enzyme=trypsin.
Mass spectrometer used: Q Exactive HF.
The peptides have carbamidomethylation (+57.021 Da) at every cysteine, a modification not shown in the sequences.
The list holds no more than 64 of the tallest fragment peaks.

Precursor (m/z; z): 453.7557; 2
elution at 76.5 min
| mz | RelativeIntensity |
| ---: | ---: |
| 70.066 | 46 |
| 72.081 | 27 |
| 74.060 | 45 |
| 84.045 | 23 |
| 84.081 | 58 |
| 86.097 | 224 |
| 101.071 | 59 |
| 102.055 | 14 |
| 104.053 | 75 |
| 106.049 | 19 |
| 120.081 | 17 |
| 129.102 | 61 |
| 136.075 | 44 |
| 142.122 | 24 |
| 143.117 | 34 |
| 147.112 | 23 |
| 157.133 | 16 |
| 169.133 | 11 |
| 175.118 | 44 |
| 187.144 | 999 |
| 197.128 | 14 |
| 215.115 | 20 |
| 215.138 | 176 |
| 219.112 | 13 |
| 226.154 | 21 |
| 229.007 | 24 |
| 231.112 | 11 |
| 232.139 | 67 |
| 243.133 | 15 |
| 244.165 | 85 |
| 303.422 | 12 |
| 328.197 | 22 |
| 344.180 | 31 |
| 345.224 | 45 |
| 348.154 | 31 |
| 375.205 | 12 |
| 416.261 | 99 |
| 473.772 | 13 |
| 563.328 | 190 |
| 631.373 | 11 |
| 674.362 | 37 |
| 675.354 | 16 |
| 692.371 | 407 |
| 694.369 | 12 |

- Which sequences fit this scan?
  TIEFAIGR (0.99)

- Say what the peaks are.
  74.060: a1
84.045: immonium E-H2O
86.097: immonium L/I
102.055: immonium E
120.081: immonium F
175.118: y1
187.144: a2
197.128: b2-H2O
215.115: y2-NH3
215.138: b2
219.112: FA internal
232.139: y2
243.133: IE internal
328.197: y3-NH3
344.180: b3
345.224: y3
348.154: EFA internal
416.261: y4
563.328: y5
674.362: y6-H2O
692.371: y6

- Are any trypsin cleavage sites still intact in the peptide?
  None.

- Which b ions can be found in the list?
  b2 and b3.

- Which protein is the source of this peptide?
  Spore cortex lytic enzyme (BATR1942_00375, A0ABN3Z4V8), residues 297 to 304.